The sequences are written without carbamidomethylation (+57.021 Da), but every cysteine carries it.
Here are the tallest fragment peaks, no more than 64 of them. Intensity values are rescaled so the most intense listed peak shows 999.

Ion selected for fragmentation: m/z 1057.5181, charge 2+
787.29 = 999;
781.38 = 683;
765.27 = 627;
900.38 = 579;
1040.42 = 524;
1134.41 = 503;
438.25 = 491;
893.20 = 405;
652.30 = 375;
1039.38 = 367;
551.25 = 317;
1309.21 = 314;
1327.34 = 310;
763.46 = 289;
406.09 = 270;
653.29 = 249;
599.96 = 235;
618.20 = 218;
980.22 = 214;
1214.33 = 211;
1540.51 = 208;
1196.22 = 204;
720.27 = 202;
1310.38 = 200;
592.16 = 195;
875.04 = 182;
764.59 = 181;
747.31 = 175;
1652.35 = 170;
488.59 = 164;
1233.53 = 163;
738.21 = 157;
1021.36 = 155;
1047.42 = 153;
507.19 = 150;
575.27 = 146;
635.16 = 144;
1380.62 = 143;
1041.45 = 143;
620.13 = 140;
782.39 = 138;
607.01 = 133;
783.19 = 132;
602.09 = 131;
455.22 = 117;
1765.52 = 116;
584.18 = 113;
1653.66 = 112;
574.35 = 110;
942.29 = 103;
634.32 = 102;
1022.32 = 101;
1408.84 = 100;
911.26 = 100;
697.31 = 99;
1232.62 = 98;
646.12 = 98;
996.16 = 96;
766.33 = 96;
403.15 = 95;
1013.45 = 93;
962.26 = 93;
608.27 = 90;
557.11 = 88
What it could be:
* CASAAICFVSFLPDILDSK - 99%
Modified residues: only the fixed ones; Monoisotopic mass: 2113.0224 Da; Precursor mass error: -0.4 ppm; Explained intensity: 29%; Observed mass: 2113.022 Da; Order not shown by the fragments: C1-A2, S3-A5, P13-D14, I15-K19
Ion assignments:
787.29 = 999 = y_7;
781.38 = 683 = none;
765.27 = 627 = none;
900.38 = 579 = y_8;
1040.42 = 524 = none;
1134.41 = 503 = y_10;
438.25 = 491 = none;
893.20 = 405 = none;
652.30 = 375 = none;
1039.38 = 367 = none;
551.25 = 317 = none;
1309.21 = 314 = none;
1327.34 = 310 = b_12;
763.46 = 289 = none;
406.09 = 270 = none;
653.29 = 249 = none;
599.96 = 235 = none;
618.20 = 218 = none;
980.22 = 214 = b_9;
1214.33 = 211 = b_11;
1540.51 = 208 = y_13;
1196.22 = 204 = none;
720.27 = 202 = none;
1310.38 = 200 = none;
592.16 = 195 = none;
875.04 = 182 = none;
764.59 = 181 = none;
747.31 = 175 = none;
1652.35 = 170 = none;
488.59 = 164 = none;
1233.53 = 163 = y_11;
738.21 = 157 = none;
1021.36 = 155 = none;
1047.42 = 153 = y_9;
507.19 = 150 = none;
575.27 = 146 = y_5;
635.16 = 144 = none;
1380.62 = 143 = y_12;
1041.45 = 143 = none;
620.13 = 140 = none;
782.39 = 138 = none;
607.01 = 133 = none;
783.19 = 132 = none;
602.09 = 131 = none;
455.22 = 117 = none;
1765.52 = 116 = none;
584.18 = 113 = none;
1653.66 = 112 = y_14;
574.35 = 110 = none;
942.29 = 103 = y_17++;
634.32 = 102 = none;
1022.32 = 101 = none;
1408.84 = 100 = none;
911.26 = 100 = none;
697.31 = 99 = none;
1232.62 = 98 = none;
646.12 = 98 = none;
996.16 = 96 = none;
766.33 = 96 = none;
403.15 = 95 = none;
1013.45 = 93 = none;
962.26 = 93 = b_9-H2O;
608.27 = 90 = y_11-H2O++;
557.11 = 88 = y_5-H2O or b_6-NH3

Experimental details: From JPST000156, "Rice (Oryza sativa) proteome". The sample was prepared from Oryza sativa. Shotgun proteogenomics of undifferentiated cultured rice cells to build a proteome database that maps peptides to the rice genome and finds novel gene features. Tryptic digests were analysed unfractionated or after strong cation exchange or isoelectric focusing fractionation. Recorded for this sample: material: undifferentiated cultured cells; extract: tryptic digest. Protein digestion was performed with trypsin. Instrument: LTQ Orbitrap. Fragment tolerance: 0.5 m/z.